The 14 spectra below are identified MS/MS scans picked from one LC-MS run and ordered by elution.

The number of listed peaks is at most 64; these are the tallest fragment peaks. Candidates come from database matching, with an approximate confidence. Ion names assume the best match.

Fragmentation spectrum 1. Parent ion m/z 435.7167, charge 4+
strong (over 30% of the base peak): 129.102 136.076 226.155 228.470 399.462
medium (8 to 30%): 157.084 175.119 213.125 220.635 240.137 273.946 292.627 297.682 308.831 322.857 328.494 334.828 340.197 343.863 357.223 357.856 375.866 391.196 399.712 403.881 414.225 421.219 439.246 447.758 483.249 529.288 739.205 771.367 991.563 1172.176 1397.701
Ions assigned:
- imm Y, 136.076
- y1, 175.119
- b2-H2O, 240.137
- b5-NH3 2+, 297.682
- y3-CH4SO, 357.223
- y3, 421.219
- b8-NH3 2+, 439.246
- b8 2+, 447.758
- b9 2+, 529.288
Possible identities:
1. KEKPKPDAYDM[+15.9949]M[+15.9949]VR [0.90]
Elemental formula: C74H122N20O24S2
Matched intensity: 24%
Bonds covered: 4 of 13
Residues the ladder does not order: K1-A8, D10-M11, M12-V13

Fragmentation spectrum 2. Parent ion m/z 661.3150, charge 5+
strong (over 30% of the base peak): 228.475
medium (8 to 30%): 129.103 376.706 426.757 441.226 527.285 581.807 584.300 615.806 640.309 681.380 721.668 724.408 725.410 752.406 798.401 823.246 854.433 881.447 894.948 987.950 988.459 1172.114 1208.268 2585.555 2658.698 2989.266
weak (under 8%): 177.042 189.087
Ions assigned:
- b8 2+, 376.706
- b9 2+, 441.226
- b5, 527.285
- y10 2+, 581.807
- b7, 681.380
- y20 3+, 721.668
- a8, 724.408
- b8, 752.406
- y6, 798.401
- b9, 881.447
- y18 2+, 987.950
- y18 2+ M+1, 988.459
Possible identities:
1. ARVAEPGAEATSSTGEESGSEHPPAVPM[+15.9949]HNKR [0.90]
Elemental formula: C135H216N44O51S
Matched intensity: 37%
Bonds covered: 8 of 31
Residues the ladder does not order: A1-E5, P6-G7, A10-S12, S13-T14, G15-H22, P23-V26, P27-R32

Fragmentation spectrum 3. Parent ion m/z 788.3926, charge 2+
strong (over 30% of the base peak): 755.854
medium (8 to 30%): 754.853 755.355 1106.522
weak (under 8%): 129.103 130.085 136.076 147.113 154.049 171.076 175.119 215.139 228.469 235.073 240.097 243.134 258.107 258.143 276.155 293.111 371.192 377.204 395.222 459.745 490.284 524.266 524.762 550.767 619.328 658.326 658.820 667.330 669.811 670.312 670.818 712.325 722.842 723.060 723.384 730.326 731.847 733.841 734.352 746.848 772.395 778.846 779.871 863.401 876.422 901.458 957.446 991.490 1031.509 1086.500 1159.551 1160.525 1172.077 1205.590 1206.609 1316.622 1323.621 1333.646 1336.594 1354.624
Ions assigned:
- y1-H2O, 129.103
- y1-NH3, 130.085
- y1, 147.113
- a2, 215.139
- b2, 243.134
- y2-H2O, 258.143
- y2, 276.155
- b3, 371.192
- y3, 377.204
- y4, 490.284
- y5, 619.328
- y11-H2O 2+, 658.326
- y11-NH3 2+, 658.820
- y11 2+, 667.330
- y12-H2O 2+, 722.842
- y12 2+, 731.847
- y6, 734.352
- p-NH3 2+, 779.871
- y7, 863.401
- b8, 957.446
- y8, 991.490
- b9, 1086.500
- y9, 1106.522
- y10, 1205.590
- y11-NH3, 1316.622
- y11, 1333.646
Possible identities:
1. IEQVDKEDEITEK [0.99]
Elemental formula: C66H110N16O28
Matched intensity: 32%
Bonds covered: 12 of 12
Residues the ladder does not order: none

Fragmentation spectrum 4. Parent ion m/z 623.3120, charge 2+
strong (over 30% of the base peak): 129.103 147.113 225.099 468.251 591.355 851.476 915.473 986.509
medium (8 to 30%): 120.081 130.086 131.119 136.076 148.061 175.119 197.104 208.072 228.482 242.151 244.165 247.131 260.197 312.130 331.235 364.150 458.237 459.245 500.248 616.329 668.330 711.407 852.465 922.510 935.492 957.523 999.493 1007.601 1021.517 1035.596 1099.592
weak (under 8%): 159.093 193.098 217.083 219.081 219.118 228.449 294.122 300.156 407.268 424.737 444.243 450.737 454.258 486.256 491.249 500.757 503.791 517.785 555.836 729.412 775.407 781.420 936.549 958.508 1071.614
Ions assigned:
- y1, 148.061
- a2, 197.104
- b2, 225.099
- y2, 247.131
- b3-H2O, 294.122
- int. DLA, 300.156
- b3, 312.130
- int. SLKD, 444.243
- y8-NH3 2+, 459.245
- b9-H2O 2+, 491.249
- b9 2+, 500.248
- b6, 668.330
- b7, 781.420
- b8, 852.465
- b9-CH4SO, 935.492
- y9-CH4SO, 957.523
- b9, 999.493
- y9, 1021.517
Possible identities:
1. SHSLKDLAM[+15.9949]VE [0.99]
Elemental formula: C52H88N14O19S
Matched intensity: 24%
Bonds covered: 7 of 10
Residues the ladder does not order: S1-H2, L4-D6

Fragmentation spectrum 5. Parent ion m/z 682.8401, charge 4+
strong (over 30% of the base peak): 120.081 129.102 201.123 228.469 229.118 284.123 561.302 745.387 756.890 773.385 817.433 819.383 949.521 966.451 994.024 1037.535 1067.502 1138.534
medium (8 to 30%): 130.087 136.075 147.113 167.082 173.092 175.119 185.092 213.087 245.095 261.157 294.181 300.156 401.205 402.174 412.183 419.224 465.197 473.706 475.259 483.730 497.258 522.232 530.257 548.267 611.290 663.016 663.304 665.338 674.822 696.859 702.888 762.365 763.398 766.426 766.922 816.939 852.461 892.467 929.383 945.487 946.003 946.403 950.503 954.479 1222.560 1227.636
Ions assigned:
- y1-H2O, 129.102
- y1-NH3, 130.087
- imm Y, 136.075
- y1, 147.113
- int. VPP, 294.181
- b8-NH3 2+, 465.197
- b8 2+, 473.706
- y8 2+, 475.259
- y14 3+, 497.258
- b9 2+, 522.232
- y5, 561.302
- b11-H2O 2+, 611.290
- y13 2+, 696.859
- y14 2+, 745.387
- y7, 852.461
- b8-NH3, 929.383
- b8, 946.403
- y8, 949.521
- b11-NH3, 1222.560
Possible identities:
1. QM[+15.9949]EGDRNVPPVPPASSTPYKPPYGK [0.90]
Elemental formula: C121H186N32O38S
Matched intensity: 29%
Bonds covered: 8 of 24
Residues the ladder does not order: Q1-V8, P10-V11, P13-T17, Y19-K20, P21-G24

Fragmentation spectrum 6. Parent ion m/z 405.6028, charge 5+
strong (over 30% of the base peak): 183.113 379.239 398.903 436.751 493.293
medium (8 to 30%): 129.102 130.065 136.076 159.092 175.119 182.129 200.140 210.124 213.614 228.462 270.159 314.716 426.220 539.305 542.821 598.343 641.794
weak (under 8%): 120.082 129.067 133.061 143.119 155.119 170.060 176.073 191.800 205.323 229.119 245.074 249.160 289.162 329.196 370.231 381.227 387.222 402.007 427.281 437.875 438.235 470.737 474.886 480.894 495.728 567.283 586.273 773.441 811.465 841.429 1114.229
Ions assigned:
- imm W, 159.092
- y1, 175.119
- y3 2+, 213.614
- y4 2+, 270.159
- y2, 289.162
- b3-NH3, 381.227
- p-H2O 5+, 402.007
- y3, 426.220
- y10 3+, 437.875
- y11 3+, 480.894
- y4, 539.305
- b10-NH3 2+, 641.794
Possible identities:
1. QLRWEAERDDWLHNR [0.90]
Elemental formula: C88H130N30O26
Matched intensity: 17%
Bonds covered: 6 of 14
Residues the ladder does not order: Q1-W4, A6-W11

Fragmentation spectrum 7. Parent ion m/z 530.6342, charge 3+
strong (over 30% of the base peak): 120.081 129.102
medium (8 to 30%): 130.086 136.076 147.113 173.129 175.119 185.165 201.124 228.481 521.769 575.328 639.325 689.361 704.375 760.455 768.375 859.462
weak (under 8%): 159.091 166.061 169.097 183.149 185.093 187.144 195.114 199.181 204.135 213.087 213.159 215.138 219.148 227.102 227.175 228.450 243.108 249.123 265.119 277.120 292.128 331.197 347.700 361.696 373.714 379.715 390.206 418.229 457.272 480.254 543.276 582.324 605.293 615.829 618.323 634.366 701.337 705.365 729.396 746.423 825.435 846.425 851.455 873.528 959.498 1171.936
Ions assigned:
- imm F, 120.081
- y1-H2O, 129.102
- y1-NH3, 130.086
- y1, 147.113
- a2, 185.165
- b2, 213.159
- y3, 331.197
- y4, 418.229
- y11 2+, 615.829
- y7, 760.455
- y8, 873.528
Possible identities:
1. LVFDNQLTIKSPSK [0.99]
Elemental formula: C72H120N18O22
Matched intensity: 37%
Bonds covered: 7 of 13
Residues the ladder does not order: L1-V2, D4-Q6, T8-K10, P12-S13

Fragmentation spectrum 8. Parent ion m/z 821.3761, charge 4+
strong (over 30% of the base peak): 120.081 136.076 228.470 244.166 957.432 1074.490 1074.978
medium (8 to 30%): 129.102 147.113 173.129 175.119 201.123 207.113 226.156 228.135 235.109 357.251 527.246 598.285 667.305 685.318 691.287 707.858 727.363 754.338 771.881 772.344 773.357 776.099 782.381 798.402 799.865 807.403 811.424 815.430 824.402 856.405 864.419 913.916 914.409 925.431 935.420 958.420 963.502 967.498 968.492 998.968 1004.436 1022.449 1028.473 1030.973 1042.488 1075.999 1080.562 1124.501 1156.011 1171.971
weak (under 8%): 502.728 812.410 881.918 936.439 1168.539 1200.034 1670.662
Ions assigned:
- imm F, 120.081
- y1-H2O, 129.102
- imm Y, 136.076
- y1, 147.113
- a2, 173.129
- b2, 201.123
- int. SF-CO, 207.113
- y2-H2O, 226.156
- int. LN, 228.135
- int. SF, 235.109
- y2, 244.166
- y3, 357.251
- int. PPSSSA, 527.246
- b8, 727.363
- y6, 782.381
- b9, 798.402
- y14 2+, 799.865
- y15-CH4SO 2+, 824.402
- y15 2+, 856.405
- y16-CH4SO 2+, 881.918
- y16 2+, 913.916
- y17-CH4SO 2+, 925.431
- y17 2+, 957.432
- y18-CH4SO 2+, 998.968
- y18-NH3 2+, 1022.449
- y18 2+, 1030.973
- y19-CH4SO 2+, 1042.488
- y19 2+, 1074.490
- y20 2+, 1156.011
Possible identities:
1. LSPPSSSAASSYSFSDLNSTRGDADM[+15.9949]YDLPK [0.90]
Elemental formula: C139H212N36O54S
Matched intensity: 59%
Bonds covered: 14 of 30
Residues the ladder does not order: L1-S2, P3-A8, N18-D25, M26-D28

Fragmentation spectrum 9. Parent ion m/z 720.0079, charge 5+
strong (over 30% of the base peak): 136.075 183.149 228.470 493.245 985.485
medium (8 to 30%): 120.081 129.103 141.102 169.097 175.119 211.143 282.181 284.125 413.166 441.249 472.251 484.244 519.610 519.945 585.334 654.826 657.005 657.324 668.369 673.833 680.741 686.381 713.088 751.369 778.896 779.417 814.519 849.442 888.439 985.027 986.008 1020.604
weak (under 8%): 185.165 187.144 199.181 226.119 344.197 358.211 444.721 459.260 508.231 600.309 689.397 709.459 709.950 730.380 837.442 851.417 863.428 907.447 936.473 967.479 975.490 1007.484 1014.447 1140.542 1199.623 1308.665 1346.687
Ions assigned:
- imm F, 120.081
- a2, 141.102
- b2, 169.097
- y1, 175.119
- int. PL-CO, 183.149
- int. PL, 211.143
- b3, 282.181
- int. PGE, 284.125
- int. FPL, 358.211
- int. PGEE, 413.166
- y7 2+, 444.721
- int. PLFT, 459.260
- y8-H2O 2+, 484.244
- y8 2+, 493.245
- y13 3+, 519.610
- y13 3+ M+1, 519.945
- y10 2+, 600.309
- y17 3+, 657.005
- y11 2+, 673.833
- b19 3+, 680.741
- b13 2+, 709.459
- b20 3+, 713.088
- y12 2+, 730.380
- y6, 751.369
- b15 2+, 814.519
- y7, 888.439
- y16 2+, 936.473
- y8-H2O, 967.479
- y8, 985.485
- b19 2+, 1020.604
- y10, 1199.623
- y11, 1346.687
Possible identities:
1. APLLGRKPFPLVKPLPGEEPLFTIPHTQEAFR [0.90]
Elemental formula: C171H267N43O42
Matched intensity: 60%
Bonds covered: 13 of 31
Residues the ladder does not order: A1-P2, L4-K13, P14-L15, G17-E19, T23-I24, T27-F31
Further peaks fit a co-eluting peptide: VRTDITYPAGFM[+15.9949]DVISIDK, charge 3, m/z 719.70; its peaks: b4 472.251, b5 585.334, b6 686.381, b7 849.442

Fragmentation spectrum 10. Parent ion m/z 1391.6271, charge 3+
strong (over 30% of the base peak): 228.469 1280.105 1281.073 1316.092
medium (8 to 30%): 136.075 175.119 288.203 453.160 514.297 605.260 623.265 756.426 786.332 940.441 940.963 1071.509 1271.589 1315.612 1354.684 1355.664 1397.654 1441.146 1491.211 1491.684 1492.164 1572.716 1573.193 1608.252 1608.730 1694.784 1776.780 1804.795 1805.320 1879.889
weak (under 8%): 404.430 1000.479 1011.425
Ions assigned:
- imm Y, 136.075
- y1, 175.119
- y2, 288.203
- b4, 453.160
- y4, 514.297
- b6-H2O, 605.260
- b6, 623.265
- y6, 756.426
- b7, 786.332
- y16 2+, 940.441
- y8, 1000.479
- b10-H2O, 1011.425
- y23-NH3 2+, 1271.589
- y23 2+, 1280.105
- y24 2+, 1315.612
- y11, 1354.684
- y28 2+, 1572.716
- y29 2+, 1608.252
- y14-NH3, 1694.784
- y16, 1879.889
Possible identities:
1. SSYDLGYTAAYTSYAPYGTSSSPANNEPEKEDLEPEIR [0.90]
Elemental formula: C182H266N44O69
Matched intensity: 46%
Bonds covered: 14 of 37
Residues the ladder does not order: S1-D4, L5-G6, T8-A9, Y11-Y14, P16-S22, P23-E27, P28-K30, E31-D32, L33-E34, P35-E36

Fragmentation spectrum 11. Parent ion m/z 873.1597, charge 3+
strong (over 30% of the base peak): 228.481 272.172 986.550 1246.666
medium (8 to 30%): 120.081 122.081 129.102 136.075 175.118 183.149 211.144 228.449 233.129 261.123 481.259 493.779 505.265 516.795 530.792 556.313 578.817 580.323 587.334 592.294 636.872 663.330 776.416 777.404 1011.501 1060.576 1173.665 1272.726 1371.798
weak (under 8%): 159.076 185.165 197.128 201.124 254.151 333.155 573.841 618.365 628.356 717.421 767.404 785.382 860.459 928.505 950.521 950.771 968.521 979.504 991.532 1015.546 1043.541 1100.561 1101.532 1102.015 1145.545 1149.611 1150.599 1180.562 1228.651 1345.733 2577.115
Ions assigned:
- y1-H2O, 129.102
- imm Y, 136.075
- int. AS, 159.076
- int. PI-CO, 183.149
- int. PV, 197.128
- y2-NH3, 201.124
- int. PI, 211.144
- int. PY-CO, 233.129
- int. PY, 261.123
- b10 2+, 481.259
- y10 2+, 493.779
- y5, 505.265
- b11 2+, 530.792
- b5, 556.313
- b12-NH3 2+, 578.817
- b12 2+, 587.334
- y6, 592.294
- b13-NH3 2+, 628.356
- b13 2+, 636.872
- y7, 663.330
- b8, 767.404
- y8, 776.416
- y10, 986.550
- b11-NH3, 1043.541
- b11, 1060.576
- y11, 1149.611
- b12, 1173.665
- y12-H2O, 1228.651
- y12, 1246.666
- b13, 1272.726
- y13, 1345.733
- b14, 1371.798
Possible identities:
1. IKAENPGGPPVLVVPYPILASGETAK [0.99]
Elemental formula: C121H197N29O35
Matched intensity: 62%
Bonds covered: 13 of 25
Residues the ladder does not order: I1-N5, P6-G8, P17-I18, G22-K26

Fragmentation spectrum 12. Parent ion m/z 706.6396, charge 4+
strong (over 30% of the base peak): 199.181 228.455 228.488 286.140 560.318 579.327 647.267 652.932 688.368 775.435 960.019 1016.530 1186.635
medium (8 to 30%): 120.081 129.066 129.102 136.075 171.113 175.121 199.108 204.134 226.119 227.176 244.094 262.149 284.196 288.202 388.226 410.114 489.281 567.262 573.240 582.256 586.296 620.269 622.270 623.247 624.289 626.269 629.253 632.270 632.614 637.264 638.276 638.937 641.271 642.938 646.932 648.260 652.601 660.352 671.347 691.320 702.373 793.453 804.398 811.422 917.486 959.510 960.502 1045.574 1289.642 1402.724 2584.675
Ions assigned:
- imm F, 120.081
- y1, 175.121
- y2, 262.149
- b7-H2O 2+, 388.226
- b5, 579.327
- y5, 691.320
- p-NH3 4+, 702.373
- b7-H2O, 775.435
- b7, 793.453
- y6, 804.398
- y7, 917.486
- y16 2+, 959.510
- y16 2+ M+1, 960.019
- y8, 1045.574
- y10, 1289.642
- y11, 1402.724
Possible identities:
1. HQTLVLTLPTVAFLEDKLLWQDSR [0.90]
Elemental formula: C130H207N33O37
Matched intensity: 24%
Bonds covered: 11 of 23
Residues the ladder does not order: H1-V5, L6-T7, P9-F13, E15-D16, W20-D22

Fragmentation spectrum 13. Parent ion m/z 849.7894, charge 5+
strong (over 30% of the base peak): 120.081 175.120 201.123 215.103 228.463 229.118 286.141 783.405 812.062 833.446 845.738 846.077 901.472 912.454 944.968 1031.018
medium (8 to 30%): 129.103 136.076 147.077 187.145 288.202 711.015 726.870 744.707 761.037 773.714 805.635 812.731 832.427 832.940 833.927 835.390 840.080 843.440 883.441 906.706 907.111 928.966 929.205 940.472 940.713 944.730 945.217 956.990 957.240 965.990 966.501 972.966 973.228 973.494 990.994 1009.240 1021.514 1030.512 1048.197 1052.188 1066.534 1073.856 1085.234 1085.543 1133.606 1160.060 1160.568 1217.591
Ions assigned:
- imm F, 120.081
- y1, 175.120
- a2, 201.123
- b2, 229.118
- y19 3+, 711.015
- y13 2+, 726.870
- y20 3+, 744.707
- y21 3+, 773.714
- y14 2+, 783.405
- y22 3+, 812.062
- y15 2+, 832.940
- y15 2+ M+1, 833.446
- y23 3+, 845.738
- y23 3+ M+1, 846.077
- y24 3+, 883.441
- y16 2+, 901.472
- y25 3+, 912.454
- y17-H2O 2+, 956.990
- y17 2+, 965.990
- y18-H2O 2+, 1021.514
- y18 2+, 1030.512
- y18 2+ M+1, 1031.018
- y21 2+, 1160.060
- y21 2+ M+1, 1160.568
- y22 2+, 1217.591
Possible identities:
1. EVISCMFEPEGNACSLTDSTAEEHVLALVEHAADEARDR [0.90]
Elemental formula: C176H278N50O66S3
Matched intensity: 49%
Bonds covered: 15 of 38
Residues the ladder does not order: E1-V2, I3-C14, A27-D38

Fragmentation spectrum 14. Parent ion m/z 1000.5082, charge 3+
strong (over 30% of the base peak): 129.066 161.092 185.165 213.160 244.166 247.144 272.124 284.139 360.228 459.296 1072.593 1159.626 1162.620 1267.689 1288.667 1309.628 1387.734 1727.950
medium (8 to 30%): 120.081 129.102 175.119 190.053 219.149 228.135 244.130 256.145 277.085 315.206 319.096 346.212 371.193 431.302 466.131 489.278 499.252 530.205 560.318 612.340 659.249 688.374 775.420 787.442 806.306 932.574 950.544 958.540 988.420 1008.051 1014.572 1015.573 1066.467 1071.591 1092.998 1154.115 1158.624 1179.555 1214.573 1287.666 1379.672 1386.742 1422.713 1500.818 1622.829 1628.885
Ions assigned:
- imm F, 120.081
- y1, 175.119
- b1, 190.053
- b2, 319.096
- b3, 466.131
- y7-NH3, 787.442
- y8, 932.574
- y16 2+, 950.544
- y17 2+, 1008.051
- y20-NH3 2+, 1154.115
- y20 2+, 1162.620
- y22 2+, 1267.689
Possible identities:
1. [+42.0106]-M[+15.9949]EM[+15.9949]PLPPDDQELRNVIDKLAQFVAR [0.90]
Elemental formula: C130H211N35O42S2
Matched intensity: 18%
Bonds covered: 8 of 24
Residues the ladder does not order: P4-L5, P6-D8, Q10-D17, K18-A24

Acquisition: Taxon: Homo sapiens. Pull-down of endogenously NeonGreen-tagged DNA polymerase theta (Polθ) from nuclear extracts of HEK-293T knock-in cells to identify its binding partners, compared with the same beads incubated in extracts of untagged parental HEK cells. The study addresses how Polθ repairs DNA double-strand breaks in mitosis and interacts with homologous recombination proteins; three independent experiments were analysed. The sample: strain: HEK-293T; material: nuclear extract; extract: mNeonGreen-Trap immunoprecipitation. Cleaved with trypsin. Fragmentation was carried out by HCD, with Orbitrap Exploris 480 as the instrument.